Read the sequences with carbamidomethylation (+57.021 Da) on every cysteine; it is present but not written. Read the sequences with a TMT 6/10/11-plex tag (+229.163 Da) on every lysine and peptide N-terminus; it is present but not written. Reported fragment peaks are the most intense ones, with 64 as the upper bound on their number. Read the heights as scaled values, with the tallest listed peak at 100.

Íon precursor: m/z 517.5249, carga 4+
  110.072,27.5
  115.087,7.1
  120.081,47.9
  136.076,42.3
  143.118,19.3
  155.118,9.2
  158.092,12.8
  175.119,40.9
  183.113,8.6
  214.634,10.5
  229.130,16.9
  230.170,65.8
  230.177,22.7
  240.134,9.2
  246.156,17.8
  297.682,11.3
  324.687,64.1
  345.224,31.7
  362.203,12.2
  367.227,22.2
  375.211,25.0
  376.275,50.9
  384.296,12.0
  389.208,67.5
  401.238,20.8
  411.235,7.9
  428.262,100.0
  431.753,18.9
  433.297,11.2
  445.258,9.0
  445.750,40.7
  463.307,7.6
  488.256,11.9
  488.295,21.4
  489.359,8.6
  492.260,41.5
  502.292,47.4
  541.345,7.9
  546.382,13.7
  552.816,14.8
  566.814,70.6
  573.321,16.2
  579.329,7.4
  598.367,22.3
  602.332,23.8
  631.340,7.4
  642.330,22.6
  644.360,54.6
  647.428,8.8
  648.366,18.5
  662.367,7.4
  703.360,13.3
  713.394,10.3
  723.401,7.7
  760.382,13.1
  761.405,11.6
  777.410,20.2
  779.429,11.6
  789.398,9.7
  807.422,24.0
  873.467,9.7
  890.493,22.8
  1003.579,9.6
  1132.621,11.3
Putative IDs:
1. RFDEILEASDGIM(ox)VAR, 99%
Precursor error: +1.7 ppm
Backbone bonds with an ion: 11 of 15
Protein's organism: Homo sapiens
Precursor neutral mass: 2066.070 Da
Residues whose order the peaks leave open: R1-D3, S9-D10, G11-I12
What each peak is: 175.119 -> y1, 246.156 -> y2, 345.224 -> y3, 492.260 -> y4, 662.367 -> y6, 648.366 -> b3, 324.687 -> b3(2+), 777.410 -> b4, 389.208 -> b4(2+), 890.493 -> b5, 445.750 -> b5(2+), 1003.579 -> b6, 502.292 -> b6(2+), 1132.621 -> b7, 566.814 -> b7(2+), 602.332 -> b8(2+), 703.360 -> b10(2+), 158.092 -> y1-NH3, 229.130 -> y2-NH3, 428.262 -> y4-CH4SO, 541.345 -> y5-CH4SO, 598.367 -> y6-CH4SO, 713.394 -> y7-CH4SO, 631.340 -> b3-NH3, 760.382 -> b4-NH3, 873.467 -> b5-NH3, 120.081 -> F immonium, 230.170 -> whole tag

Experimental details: The sample comes from Homo sapiens. Enzyme: trypsin. Note that the data were acquired on Q Exactive HF with HCD fragmentation.